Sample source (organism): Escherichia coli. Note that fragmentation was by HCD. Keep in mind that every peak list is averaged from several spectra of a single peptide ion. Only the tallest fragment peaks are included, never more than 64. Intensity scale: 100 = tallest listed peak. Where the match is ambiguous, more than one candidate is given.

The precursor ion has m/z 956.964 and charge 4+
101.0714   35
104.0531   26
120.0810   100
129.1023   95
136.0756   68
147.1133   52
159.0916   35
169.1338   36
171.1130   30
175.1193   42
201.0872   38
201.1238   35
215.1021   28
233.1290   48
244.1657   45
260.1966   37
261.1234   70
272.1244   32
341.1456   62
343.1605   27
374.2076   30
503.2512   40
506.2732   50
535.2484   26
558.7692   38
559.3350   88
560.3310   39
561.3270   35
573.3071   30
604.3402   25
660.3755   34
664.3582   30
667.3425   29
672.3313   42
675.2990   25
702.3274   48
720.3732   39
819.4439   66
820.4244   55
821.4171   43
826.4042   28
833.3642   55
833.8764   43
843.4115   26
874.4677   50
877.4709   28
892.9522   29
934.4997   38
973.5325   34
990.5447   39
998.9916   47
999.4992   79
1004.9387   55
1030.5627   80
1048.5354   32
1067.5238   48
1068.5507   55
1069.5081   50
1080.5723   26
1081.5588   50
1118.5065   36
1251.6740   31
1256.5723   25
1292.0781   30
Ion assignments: imm(Q) 101.0714 | imm(M) 104.0531 | imm(F) 120.0810 | y1 175.1193 | y11^2 558.7692 | b5 573.3071 | y14^2 702.3274 | b6 720.3732 | b7 819.4439 | y19^2 1004.9387 | y21^2 1118.5065 | y23^2 1256.5723 | y24^2 1292.0781
Proposed sequence: IAQM(ox)IFVPVVQAEFNLVEDFDATDRGEGGFGHSGR
P(correct): 90%
Could also be: none found
Cleavages seen: 10 of 34
Protein: Deoxyuridine 5'-triphosphate nucleotidohydrolase (dut, P06968)
Protein positions: 117-151
Organism: Escherichia coli
Residues whose order the peaks leave open: I1-I5, P8-Q11, E13-F14, N15-L16, V17-D21, A22-D24, R25-G34